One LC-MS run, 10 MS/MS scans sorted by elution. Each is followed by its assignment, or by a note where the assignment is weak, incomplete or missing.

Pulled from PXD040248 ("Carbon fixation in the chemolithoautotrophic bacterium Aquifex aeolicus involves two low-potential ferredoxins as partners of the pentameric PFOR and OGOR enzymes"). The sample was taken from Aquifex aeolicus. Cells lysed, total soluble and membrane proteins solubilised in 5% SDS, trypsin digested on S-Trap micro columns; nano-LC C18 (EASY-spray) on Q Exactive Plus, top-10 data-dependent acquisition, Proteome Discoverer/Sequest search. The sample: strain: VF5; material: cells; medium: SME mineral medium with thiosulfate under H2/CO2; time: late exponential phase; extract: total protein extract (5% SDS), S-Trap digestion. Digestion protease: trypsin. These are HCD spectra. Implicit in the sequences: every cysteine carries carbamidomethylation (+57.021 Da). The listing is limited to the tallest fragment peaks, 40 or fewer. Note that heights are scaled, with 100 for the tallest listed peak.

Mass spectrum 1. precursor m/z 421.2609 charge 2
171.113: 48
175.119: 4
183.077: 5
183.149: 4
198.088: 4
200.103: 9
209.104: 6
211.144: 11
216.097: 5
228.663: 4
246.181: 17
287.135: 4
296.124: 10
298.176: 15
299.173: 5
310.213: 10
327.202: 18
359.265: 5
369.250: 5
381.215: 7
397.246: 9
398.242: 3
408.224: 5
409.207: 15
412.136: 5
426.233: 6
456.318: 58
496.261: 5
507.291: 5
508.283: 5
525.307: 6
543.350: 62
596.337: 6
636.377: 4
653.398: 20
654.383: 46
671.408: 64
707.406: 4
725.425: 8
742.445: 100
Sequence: VAQSPLVK, probability 99%
Mods: none | Monoisotopic mass: 840.5069 Da | Error: +0.4 ppm | Bond coverage: 6 of 7 | Measured neutral mass: 840.507 Da
Explained peaks: 246.181 = y2 +VK; 359.265 = y3 +L; 456.318 = y4 +P; 228.663 = y4²⁺; 543.350 = y5 +S; 671.408 = y6 +Q; 742.445 = y7 +A; 171.113 = b2 +VA; 299.173 = b3 +Q; 596.337 = b6 +SPL; 653.398 = y6-H2O; 654.383 = y6-NH3; 327.202 = y6-H2O²⁺; 725.425 = y7-NH3; 183.149 = int PL-CO; 198.088 = int QS-H2O; 200.103 = int AQ; 211.144 = int PL; 216.097 = int QS; 287.135 = int AQS; 298.176 = int SPL; 310.213 = int PLV; 397.246 = int SPLV; 426.233 = int QSPL

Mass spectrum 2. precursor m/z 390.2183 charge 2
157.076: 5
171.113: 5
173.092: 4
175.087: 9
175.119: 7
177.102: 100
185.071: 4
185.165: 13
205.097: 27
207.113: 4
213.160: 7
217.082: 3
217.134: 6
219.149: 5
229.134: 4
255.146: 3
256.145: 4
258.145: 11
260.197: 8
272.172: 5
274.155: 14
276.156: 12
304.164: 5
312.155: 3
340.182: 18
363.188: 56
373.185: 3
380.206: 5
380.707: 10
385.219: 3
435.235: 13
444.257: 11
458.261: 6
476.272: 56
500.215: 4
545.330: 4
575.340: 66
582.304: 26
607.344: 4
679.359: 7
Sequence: TAEFALK, probability 75% or something unlisted, probability 25%
Measured neutral mass: 778.422 Da
Explained peaks: 260.197 = y2 +LK; 607.344 = y5 +EFA; 173.092 = b2 +TA

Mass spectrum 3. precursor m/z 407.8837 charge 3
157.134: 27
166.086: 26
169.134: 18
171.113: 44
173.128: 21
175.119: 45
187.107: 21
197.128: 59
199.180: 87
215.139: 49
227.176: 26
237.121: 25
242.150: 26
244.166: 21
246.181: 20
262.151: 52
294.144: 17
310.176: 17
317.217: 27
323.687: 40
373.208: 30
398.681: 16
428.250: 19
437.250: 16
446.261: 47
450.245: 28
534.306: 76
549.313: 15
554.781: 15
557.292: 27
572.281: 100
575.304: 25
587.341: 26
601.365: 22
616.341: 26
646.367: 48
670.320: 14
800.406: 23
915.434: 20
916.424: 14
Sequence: LKEEFEEAVK, probability 90%
Mods: none | Monoisotopic mass: 1220.6289 Da | Error: +0.3 ppm | Bond coverage: 5 of 9 | Measured neutral mass: 1220.629 Da
Explained peaks: 246.181 = y2 +VK; 317.217 = y3 +A; 446.261 = y4 +E; 575.304 = y5 +E; 554.781 = y9²⁺; 428.250 = y4-H2O; 557.292 = y5-H2O

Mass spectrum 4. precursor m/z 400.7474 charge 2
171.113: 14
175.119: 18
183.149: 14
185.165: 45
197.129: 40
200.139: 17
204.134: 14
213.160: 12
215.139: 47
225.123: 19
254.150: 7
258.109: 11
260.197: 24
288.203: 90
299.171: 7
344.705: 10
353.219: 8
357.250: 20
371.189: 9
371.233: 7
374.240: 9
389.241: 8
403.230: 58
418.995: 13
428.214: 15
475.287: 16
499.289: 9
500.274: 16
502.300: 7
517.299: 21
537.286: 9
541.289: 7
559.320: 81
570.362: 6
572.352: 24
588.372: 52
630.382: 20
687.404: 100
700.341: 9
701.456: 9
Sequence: LGIQELK, probability 99%
Mods: none | Monoisotopic mass: 799.4804 Da | Error: -0.1 ppm | Bond coverage: 5 of 6 | Measured neutral mass: 799.480 Da
Explained peaks: 260.197 = y2 +LK; 389.241 = y3 +E; 517.299 = y4 +Q; 630.382 = y5 +I; 687.404 = y6 +G; 171.113 = b2 +LG; 371.233 = y3-H2O; 499.289 = y4-H2O; 500.274 = y4-NH3; 299.171 = int GIQ; 428.214 = int GIQE

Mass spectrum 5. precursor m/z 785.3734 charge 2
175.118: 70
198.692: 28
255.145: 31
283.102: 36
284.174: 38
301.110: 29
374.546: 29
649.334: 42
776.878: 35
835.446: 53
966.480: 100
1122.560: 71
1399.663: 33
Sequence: ENGFGVMSVHEVHK, probability 90%
Mods: none | Monoisotopic mass: 1568.7406 Da | Error: -5.3 ppm | Bond coverage: 6 of 13 | Measured neutral mass: 1568.732 Da
Explained peaks: 284.174 = y2 +HK; 649.334 = y5 +HEV; 835.446 = y7 +SV; 966.480 = y8 +M; 1122.560 = y10 +GV; 301.110 = b3 +ENG; 283.102 = b3-H2O; 776.878 = p-NH3²⁺

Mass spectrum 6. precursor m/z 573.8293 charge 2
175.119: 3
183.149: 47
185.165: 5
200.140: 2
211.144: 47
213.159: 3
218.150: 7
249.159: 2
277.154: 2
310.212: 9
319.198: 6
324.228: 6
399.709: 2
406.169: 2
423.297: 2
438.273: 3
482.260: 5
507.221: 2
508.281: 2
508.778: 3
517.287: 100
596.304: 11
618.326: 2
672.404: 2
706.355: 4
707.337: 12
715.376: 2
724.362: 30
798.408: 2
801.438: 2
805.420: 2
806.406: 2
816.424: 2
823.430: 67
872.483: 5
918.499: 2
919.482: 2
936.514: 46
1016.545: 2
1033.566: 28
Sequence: IPLVQNYTAK, probability 99%
Mods: none | Monoisotopic mass: 1145.6445 Da | Error: -0.4 ppm | Bond coverage: 8 of 9 | Measured neutral mass: 1145.644 Da
Explained peaks: 218.150 = y2 +AK; 319.198 = y3 +T; 482.260 = y4 +Y; 596.304 = y5 +N; 724.362 = y6 +Q; 823.430 = y7 +V; 936.514 = y8 +L; 1033.566 = y9 +P; 517.287 = y9²⁺; 211.144 = b2 +IP; 324.228 = b3 +L; 423.297 = b4 +V; 200.140 = y2-H2O; 706.355 = y6-H2O; 707.337 = y6-NH3; 805.420 = y7-H2O; 806.406 = y7-NH3; 918.499 = y8-H2O; 919.482 = y8-NH3; 1016.545 = y9-NH3; 508.281 = y9-H2O²⁺; 508.778 = y9-NH3²⁺; 183.149 = a2; 185.165 = int LV-CO; 213.159 = int LV; 310.212 = int PLV; 406.169 = int QNY; 438.273 = int PLVQ; 507.221 = int QNYT; 715.376 = int PLVQNY

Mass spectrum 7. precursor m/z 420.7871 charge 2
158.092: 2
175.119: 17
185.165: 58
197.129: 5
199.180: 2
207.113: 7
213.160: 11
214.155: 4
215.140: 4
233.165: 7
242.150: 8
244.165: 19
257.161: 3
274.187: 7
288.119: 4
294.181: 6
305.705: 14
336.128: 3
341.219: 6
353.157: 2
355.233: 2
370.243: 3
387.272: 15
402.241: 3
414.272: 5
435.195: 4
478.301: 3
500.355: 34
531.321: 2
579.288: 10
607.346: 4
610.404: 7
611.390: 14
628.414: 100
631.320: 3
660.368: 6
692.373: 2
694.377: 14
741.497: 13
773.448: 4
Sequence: VIQILVR, probability 99%
Mods: none | Monoisotopic mass: 839.5593 Da | Error: +0.4 ppm | Bond coverage: 6 of 6 | Measured neutral mass: 839.560 Da
Explained peaks: 175.119 = y1 +R; 274.187 = y2 +V; 387.272 = y3 +L; 500.355 = y4 +I; 628.414 = y5 +Q; 741.497 = y6 +I; 213.160 = b2 +VI; 341.219 = b3 +Q; 158.092 = y1-NH3; 257.161 = y2-NH3; 370.243 = y3-NH3; 611.390 = y5-NH3; 185.165 = a2; 214.155 = int IQ-CO; 242.150 = int IQ; 355.233 = int IQI

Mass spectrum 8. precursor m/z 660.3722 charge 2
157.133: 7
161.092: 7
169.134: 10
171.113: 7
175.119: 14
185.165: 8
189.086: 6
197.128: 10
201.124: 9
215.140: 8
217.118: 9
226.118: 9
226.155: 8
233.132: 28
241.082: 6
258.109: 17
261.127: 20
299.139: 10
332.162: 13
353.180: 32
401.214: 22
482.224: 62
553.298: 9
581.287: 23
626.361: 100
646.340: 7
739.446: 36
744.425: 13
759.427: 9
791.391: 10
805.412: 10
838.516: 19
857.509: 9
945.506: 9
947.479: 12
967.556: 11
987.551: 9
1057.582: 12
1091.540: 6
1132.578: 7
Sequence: (-17.03)-QLQEVLPKPER, probability 99%
Mods: cyclisation to pyroglutamate on the N-terminus | Monoisotopic mass: 1318.7245 Da | Error: +4.0 ppm | Bond coverage: 6 of 10 | Measured neutral mass: 1318.730 Da
Explained peaks: 175.119 = y1 +R; 401.214 = y3 +PE; 626.361 = y5 +PK; 739.446 = y6 +L; 838.516 = y7 +V; 967.556 = y8 +E; 353.180 = b3 +(-17.03)-QLQ; 482.224 = b4 +E; 581.287 = b5 +V; 197.128 = a2; 553.298 = a5; 226.155 = int PK; 258.109 = int QE

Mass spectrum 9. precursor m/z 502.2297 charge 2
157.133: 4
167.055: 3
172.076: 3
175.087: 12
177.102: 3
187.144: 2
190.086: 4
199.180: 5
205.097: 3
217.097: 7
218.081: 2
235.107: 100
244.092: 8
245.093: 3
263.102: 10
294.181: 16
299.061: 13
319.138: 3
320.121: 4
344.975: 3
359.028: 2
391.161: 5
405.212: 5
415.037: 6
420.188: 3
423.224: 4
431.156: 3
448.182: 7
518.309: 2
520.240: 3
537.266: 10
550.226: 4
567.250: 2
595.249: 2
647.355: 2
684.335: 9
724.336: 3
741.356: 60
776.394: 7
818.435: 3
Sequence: DFGFNEFK, probability 99%
Mods: none | Monoisotopic mass: 1002.4447 Da | Error: +0.1 ppm | Bond coverage: 5 of 7 | Measured neutral mass: 1002.445 Da
Explained peaks: 294.181 = y2 +FK; 423.224 = y3 +E; 537.266 = y4 +N; 684.335 = y5 +F; 741.356 = y6 +G; 263.102 = b2 +DF; 320.121 = b3 +G; 405.212 = y3-H2O; 520.240 = y4-NH3; 724.336 = y6-NH3; 245.093 = b2-H2O; 235.107 = a2; 177.102 = int FG-CO; 205.097 = int FG; 244.092 = int NE; 319.138 = int GFN; 391.161 = int FNE; 448.182 = int GFNE

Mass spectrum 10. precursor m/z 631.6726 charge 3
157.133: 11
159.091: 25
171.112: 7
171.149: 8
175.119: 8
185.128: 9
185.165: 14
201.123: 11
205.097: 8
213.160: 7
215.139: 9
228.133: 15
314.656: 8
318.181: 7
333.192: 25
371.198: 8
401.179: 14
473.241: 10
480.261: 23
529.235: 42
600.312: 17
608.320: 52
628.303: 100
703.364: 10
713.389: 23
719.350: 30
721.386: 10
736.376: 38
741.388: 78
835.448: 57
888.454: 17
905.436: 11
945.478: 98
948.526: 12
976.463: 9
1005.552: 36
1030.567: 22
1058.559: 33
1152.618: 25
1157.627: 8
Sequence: REDQVLFGIVQGAFWK, probability 99%
Mods: none | Monoisotopic mass: 1891.9945 Da | Error: +0.8 ppm | Bond coverage: 11 of 15 | Measured neutral mass: 1891.996 Da
Explained peaks: 333.192 = y2 +WK; 480.261 = y3 +F; 608.320 = y5 +GA; 736.376 = y6 +Q; 835.448 = y7 +V; 948.526 = y8 +I; 1005.552 = y9 +G; 1152.618 = y10 +F; 401.179 = b3 +RED; 529.235 = b4 +Q; 628.303 = b5 +V; 314.656 = b5²⁺; 741.388 = b6 +L; 371.198 = b6²⁺; 888.454 = b7 +F; 945.478 = b8 +G; 473.241 = b8²⁺; 1058.559 = b9 +I; 1157.627 = b10 +V; 719.350 = y6-NH3; 600.312 = a5; 713.389 = a6; 1030.567 = a9; 171.112 = int GI; 185.165 = int VL-CO; 205.097 = int FG; 213.160 = int VL; 228.133 = int QV; 318.181 = int LFG; 159.091 = imm W